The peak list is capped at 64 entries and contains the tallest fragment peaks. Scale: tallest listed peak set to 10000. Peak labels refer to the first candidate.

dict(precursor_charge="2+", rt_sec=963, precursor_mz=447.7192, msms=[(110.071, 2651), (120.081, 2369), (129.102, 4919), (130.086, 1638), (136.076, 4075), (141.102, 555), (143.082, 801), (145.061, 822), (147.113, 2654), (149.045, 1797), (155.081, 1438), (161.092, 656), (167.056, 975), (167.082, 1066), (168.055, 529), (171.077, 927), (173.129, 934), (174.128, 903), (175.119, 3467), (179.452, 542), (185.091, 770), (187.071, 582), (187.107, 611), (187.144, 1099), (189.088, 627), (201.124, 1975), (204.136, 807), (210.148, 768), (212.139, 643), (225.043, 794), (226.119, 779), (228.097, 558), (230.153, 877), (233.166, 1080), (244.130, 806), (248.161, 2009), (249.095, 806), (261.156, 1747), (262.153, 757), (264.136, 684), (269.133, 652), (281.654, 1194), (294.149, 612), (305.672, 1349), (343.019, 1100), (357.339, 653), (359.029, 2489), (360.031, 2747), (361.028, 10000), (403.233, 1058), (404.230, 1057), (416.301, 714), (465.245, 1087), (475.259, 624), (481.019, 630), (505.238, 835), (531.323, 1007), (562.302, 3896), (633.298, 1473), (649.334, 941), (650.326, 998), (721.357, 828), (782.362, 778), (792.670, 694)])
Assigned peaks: {"120.081": "immonium F", "129.102": "y(1)-H2O", "130.086": "y(1)-NH3", "145.061": "b(2)", "147.113": "y(1)", "228.097": "b(3)-H2O", "244.130": "y(2)-NH3", "261.156": "y(2)", "281.654": "y(5)^2", "465.245": "y(4)", "562.302": "y(5)", "649.334": "y(6)"}
Best hit: GSTSPGFNK [confident, 99%]
Mods: none; Molecular formula: C38H59N11O14; Calculated mass: 893.4243 Da; Precursor mass error: -0.5 ppm; Bonds covered: 6 of 8; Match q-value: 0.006; From protein: LP02874p (CG3625-RA, C6TP28); Species: Drosophila melanogaster; Observed mass: 893.424 Da; Order not fixed by the main ion series: G1-S2, G6-F7

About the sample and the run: Sample species: Drosophila melanogaster. Sample details: strain: Schneider 2 (S2) cells; material: cultured cells; medium: Sf-900II serum-free medium. enzyme=trypsin.